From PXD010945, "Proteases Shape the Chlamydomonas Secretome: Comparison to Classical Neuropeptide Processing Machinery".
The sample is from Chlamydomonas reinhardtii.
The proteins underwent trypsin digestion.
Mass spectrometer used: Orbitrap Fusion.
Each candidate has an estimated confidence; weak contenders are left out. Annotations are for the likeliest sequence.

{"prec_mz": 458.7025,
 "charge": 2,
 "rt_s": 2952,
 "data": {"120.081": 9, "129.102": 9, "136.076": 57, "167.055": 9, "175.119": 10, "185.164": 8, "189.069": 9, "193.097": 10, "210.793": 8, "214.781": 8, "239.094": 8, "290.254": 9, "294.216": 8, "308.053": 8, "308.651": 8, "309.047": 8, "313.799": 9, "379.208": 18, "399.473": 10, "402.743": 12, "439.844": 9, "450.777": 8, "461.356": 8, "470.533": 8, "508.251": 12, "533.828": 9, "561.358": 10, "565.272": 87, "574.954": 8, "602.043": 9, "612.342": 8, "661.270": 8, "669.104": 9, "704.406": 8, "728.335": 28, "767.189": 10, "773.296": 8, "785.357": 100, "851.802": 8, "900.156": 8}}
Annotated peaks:
175.119: y1
379.208: y3
508.251: y4
565.272: y5
728.335: y6
785.357: y7
189.069: b2
120.081: imm(F)
136.076: imm(Y)
Candidates, best first:
* MGYGEGFR - 0.99
PTMs: none
Monoisotopic mass: 915.3909 Da
Mass error: -0.5 ppm
Share of listed intensity explained: 55%
Bonds covered: 6 of 7
From protein: Uncharacterized protein (CHLRE_11g468300v5, A8JC30)
Residues: 178-185